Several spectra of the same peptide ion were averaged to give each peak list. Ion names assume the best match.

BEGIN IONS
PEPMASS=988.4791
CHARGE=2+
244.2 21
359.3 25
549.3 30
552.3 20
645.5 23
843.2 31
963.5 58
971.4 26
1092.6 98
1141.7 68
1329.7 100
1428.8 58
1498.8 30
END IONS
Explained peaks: b5 549.3, y9 963.5, y10 1092.6, b13-NH3 1428.8, y14 1498.8
Proposed sequence: NSIYAVHVEYGPDPASTR (60%)

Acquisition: Species of origin: Zea mays. Fragmentation was carried out by HCD. Expect fragment mass errors of up to 0.5 m/z.